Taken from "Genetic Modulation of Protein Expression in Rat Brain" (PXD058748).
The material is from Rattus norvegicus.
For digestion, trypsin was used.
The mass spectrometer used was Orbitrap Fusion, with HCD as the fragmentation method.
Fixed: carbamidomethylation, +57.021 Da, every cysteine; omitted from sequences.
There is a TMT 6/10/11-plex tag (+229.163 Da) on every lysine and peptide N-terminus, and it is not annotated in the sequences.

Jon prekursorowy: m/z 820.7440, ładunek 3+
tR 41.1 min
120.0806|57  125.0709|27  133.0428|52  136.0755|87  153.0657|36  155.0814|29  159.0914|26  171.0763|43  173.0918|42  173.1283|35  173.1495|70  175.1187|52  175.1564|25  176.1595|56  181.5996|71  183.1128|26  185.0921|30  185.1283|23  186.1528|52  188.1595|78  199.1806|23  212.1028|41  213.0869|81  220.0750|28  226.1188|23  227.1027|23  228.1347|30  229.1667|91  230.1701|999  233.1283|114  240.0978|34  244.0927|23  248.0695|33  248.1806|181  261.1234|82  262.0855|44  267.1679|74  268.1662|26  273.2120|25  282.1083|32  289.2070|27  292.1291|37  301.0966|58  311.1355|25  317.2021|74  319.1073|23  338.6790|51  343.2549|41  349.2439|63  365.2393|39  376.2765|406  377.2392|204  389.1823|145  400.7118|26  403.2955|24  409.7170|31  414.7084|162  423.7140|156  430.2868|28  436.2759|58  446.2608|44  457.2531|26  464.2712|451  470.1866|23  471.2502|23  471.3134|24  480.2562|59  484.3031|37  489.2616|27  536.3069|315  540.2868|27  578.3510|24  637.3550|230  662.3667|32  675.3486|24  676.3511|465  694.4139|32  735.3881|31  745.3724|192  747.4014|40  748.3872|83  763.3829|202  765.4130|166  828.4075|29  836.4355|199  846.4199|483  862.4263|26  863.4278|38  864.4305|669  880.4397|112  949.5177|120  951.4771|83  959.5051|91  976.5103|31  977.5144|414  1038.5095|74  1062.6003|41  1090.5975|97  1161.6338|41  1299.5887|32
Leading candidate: FSPDSTLLATCSADQTCK, probability 99%
Chemical formula: C98[13C]8H172N24[15N]2O36S2; Mass error: +1.0 ppm; Bond coverage: 15 of 17; Precursor neutral mass: 2459.210 Da; Residues the ladder does not order: P3-D4, T10-C11
Peak identities: 376.2765: y1 | 536.3069: y2 | 637.3550: y3 | 765.4130: y4 | 880.4397: y5 | 951.4771: y6 | 1038.5095: y7 | 1299.5887: y9 | 377.2392: b1 | 464.2712: b2 | 676.3511: b4 | 763.3829: b5 | 864.4305: b6 | 977.5144: b7 | 1090.5975: b8 | 1161.6338: b9 | 747.4014: y4-H2O | 748.3872: y4-NH3 | 862.4263: y5-H2O | 446.2608: b2-H2O | 745.3724: b5-H2O | 846.4199: b6-H2O | 959.5051: b7-H2O | 349.2439: a1 | 436.2759: a2 | 735.3881: a5 | 836.4355: a6 | 949.5177: a7 | 1062.6003: a8 | 155.0814: internal AT-H2O | 173.0918: internal AT | 185.0921: internal SP | 185.1283: internal LA | 213.0869: internal PD | 220.0750: internal CS-CO | 244.0927: internal DQ | 248.0695: internal CS | 262.0855: internal TC | 301.0966: internal CSA-H2O | 319.1073: internal CSA | 120.0806: immonium F | 133.0428: immonium C(cam) | 230.1701: tag ion